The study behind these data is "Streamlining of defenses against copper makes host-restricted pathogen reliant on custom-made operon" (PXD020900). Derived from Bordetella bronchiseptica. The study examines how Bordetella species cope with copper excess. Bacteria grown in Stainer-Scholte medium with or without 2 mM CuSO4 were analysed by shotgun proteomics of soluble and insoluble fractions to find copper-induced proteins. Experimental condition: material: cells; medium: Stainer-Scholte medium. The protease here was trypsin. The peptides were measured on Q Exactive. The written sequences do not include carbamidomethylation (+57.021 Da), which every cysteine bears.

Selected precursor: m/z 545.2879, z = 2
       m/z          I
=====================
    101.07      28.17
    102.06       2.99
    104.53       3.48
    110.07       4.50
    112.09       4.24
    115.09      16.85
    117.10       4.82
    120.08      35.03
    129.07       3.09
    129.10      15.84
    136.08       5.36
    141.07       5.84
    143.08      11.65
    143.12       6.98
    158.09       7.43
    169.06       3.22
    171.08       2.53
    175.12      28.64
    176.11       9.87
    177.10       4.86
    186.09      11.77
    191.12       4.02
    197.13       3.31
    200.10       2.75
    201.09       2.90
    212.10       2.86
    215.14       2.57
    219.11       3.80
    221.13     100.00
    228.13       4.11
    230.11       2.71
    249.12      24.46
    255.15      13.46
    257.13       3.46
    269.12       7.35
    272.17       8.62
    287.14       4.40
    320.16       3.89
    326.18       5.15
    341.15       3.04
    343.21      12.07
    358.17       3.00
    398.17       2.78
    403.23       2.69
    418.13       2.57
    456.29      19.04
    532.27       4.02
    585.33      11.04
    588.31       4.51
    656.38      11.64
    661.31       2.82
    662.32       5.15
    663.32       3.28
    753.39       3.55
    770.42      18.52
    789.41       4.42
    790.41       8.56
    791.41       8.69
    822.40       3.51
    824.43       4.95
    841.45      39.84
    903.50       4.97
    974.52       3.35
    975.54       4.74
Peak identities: y1 +R = 175.12 | y2 +P = 272.17 | y3 +A = 343.21 | y4 +I = 456.29 | y5 +E = 585.33 | y6 +A = 656.38 | y7 +N = 770.42 | y8 +A = 841.45 | b2 +TF = 249.12 | b3 +A = 320.16 | y1-NH3 = 158.09 | y2-NH3 = 255.15 | y3-NH3 = 326.18 | y7-NH3 = 753.39 | y8-NH3 = 824.43 | a2 = 221.13 | internal AN = 186.09 | internal FA-CO = 191.12 | internal AE = 201.09 | internal FA = 219.11 | internal ANA = 257.13 | Imm-E = 102.06 | Imm-R-NH3 = 112.09 | Imm-F = 120.08
Proposed peptide: TFANAEIAPR, probability 0.99
Modified residues: none
Formula: C48H76N14O15
Calculated mass: 1088.5615 Da
Precursor mass error: -0.2 ppm
Intensity explained: 62%
Protein: Isovaleryl-CoA dehydrogenase, mitochondrial (L490_4776, A0ABR4RFR6)
Protein positions: 23-32
Species: Bordetella bronchiseptica
Measured neutral mass: 1088.561 Da